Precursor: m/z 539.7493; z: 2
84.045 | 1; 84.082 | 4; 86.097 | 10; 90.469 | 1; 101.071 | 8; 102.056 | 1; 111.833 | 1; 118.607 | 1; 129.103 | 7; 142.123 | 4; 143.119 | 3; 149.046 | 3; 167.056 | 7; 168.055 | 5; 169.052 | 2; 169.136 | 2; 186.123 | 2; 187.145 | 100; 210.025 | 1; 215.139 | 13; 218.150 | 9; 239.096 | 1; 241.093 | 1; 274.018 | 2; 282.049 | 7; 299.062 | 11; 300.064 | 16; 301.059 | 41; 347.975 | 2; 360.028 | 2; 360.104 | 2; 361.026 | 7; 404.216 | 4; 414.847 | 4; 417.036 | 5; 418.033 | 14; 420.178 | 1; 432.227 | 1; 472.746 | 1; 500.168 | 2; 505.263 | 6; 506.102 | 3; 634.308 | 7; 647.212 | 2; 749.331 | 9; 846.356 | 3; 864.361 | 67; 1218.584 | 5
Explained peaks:
| m/z | ion |
|---|---|
| 218.150 | y2 |
| 404.216 | y4 |
| 505.263 | y5 |
| 634.308 | y6 |
| 749.331 | y7 |
| 864.361 | y8 |
| 215.139 | b2 |
| 129.103 | y1-H2O |
| 846.356 | y8-H2O |
| 187.145 | a2 |
| 360.104 | int DDE |
| 84.045 | Imm-E-H2O |
| 84.082 | Imm-K-NH3 |
| 86.097 | Imm-L/I |
| 102.056 | Imm-E |
Possible sequences:
1. TIDDETGEAK (secure, 99%)
Formula: C43H71N11O21
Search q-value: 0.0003

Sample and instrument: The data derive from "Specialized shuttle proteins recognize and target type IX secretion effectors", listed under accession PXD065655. Sample source (organism): Flavobacterium johnsoniae. Conditions of this sample: strain: CJ1827 (streptomycin-resistant derivative of ATCC 17061); material: cell lysate; medium: Casitone Yeast Extract (CYE); extract: anti-GFP co-immunoprecipitation after DSSO cross-linking. Digestion was done with trypsin. Acquired on Q Exactive Plus. Note that fragments of known charge are reported as if singly charged.